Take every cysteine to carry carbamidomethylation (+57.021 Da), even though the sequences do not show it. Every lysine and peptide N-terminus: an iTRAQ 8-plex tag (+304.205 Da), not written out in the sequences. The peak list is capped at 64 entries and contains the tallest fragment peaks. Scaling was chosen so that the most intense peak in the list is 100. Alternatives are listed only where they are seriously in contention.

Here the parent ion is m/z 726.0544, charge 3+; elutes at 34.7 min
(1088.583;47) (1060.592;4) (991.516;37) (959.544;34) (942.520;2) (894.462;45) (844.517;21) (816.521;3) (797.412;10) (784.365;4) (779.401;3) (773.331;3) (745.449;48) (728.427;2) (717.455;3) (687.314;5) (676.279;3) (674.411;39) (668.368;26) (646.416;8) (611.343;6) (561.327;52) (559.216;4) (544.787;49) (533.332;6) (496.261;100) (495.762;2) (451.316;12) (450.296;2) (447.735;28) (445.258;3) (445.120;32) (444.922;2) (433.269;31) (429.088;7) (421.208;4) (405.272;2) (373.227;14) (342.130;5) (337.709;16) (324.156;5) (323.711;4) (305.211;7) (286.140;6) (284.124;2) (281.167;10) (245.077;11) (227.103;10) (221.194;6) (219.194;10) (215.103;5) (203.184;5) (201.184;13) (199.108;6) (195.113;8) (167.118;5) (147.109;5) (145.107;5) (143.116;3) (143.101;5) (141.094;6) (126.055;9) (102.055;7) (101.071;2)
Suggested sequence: QQIAVDEPPPEGCK
Confidence: secure
Other contenders: none
PTMs: only the fixed ones
Chemical formula: C80[13C]14H154N24[15N]2O30S
Calculated monoisotopic mass: 2175.1455 Da
Precursor mass error: -1.9 ppm
Share of listed intensity explained: 80%
Backbone bonds with an ion: 13 of 13
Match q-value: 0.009
Observed mass: 2175.141 Da
Cleavage: one end was not made by the enzyme
Order not fixed by the main ion series: none
Peak labels:
(1088.583;47) [b7] (1060.592;4) [a7] (991.516;37) [y6] (959.544;34) [b6] (942.520;2) [b6-NH3] (894.462;45) [y5] (844.517;21) [b5] (816.521;3) [a5] (797.412;10) [y4] (784.365;4) [?] (779.401;3) [y4-H2O] (773.331;3) [?] (745.449;48) [b4] (728.427;2) [b4-NH3] (717.455;3) [a4] (687.314;5) [?] (676.279;3) [?] (674.411;39) [b3] (668.368;26) [y3] (646.416;8) [a3] (611.343;6) [y2] (561.327;52) [b2] (559.216;4) [?] (544.787;49) [y7++] (533.332;6) [a2] (496.261;100) [y6++] (495.762;2) [?] (451.316;12) [y1] (450.296;2) [?] (447.735;28) [y5++] (445.258;3) [?] (445.120;32) [?] (444.922;2) [?] (433.269;31) [b1] (429.088;7) [?] (421.208;4) [int. EPPP] (405.272;2) [a1] (373.227;14) [?] (342.130;5) [int. DEP] (337.709;16) [?] (324.156;5) [int. EPP] (323.711;4) [?] (305.211;7) [intact tag] (286.140;6) [int. AVD] (284.124;2) [int. PEG] (281.167;10) [?] (245.077;11) [int. DE] (227.103;10) [int. EP] (221.194;6) [?] (219.194;10) [?] (215.103;5) [int. VD] (203.184;5) [?] (201.184;13) [?] (199.108;6) [int. EP-CO] (195.113;8) [int. PP] (167.118;5) [int. PP-CO] (147.109;5) [?] (145.107;5) [?] (143.116;3) [?] (143.101;5) [?] (141.094;6) [?] (126.055;9) [?] (102.055;7) [immonium E] (101.071;2) [immonium Q]

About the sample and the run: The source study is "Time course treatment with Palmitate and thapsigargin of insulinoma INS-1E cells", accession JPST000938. The sample under study is from Rattus rattus. Sample conditions: material: INS-1E insulinoma cells; strain: INS-1E. Proteolytic enzyme: trypsin. Note that the data were acquired on LTQ Orbitrap Velos with HCD fragmentation.